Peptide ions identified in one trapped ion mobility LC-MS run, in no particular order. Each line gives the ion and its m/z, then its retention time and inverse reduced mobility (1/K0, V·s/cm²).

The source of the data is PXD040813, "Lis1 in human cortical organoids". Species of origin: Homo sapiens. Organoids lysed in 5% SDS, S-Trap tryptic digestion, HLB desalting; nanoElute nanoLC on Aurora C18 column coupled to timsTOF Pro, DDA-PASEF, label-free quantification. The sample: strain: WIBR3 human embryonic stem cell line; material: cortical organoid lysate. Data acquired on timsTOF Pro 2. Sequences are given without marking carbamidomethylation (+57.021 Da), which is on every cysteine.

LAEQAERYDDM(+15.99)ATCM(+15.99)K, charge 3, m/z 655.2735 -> 1/K0 0.887, RT 34.9 min
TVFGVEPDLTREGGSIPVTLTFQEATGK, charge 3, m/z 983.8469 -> 1/K0 1.010, RT 74.9 min
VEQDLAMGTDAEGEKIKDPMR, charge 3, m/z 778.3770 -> 1/K0 0.928, RT 39.2 min
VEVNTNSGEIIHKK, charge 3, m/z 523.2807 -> 1/K0 0.780, RT 14.9 min
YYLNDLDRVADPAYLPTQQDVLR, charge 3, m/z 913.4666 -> 1/K0 0.986, RT 70.5 min
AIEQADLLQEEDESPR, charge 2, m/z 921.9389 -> 1/K0 1.055, RT 44.5 min
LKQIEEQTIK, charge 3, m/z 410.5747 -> 1/K0 0.725, RT 15.4 min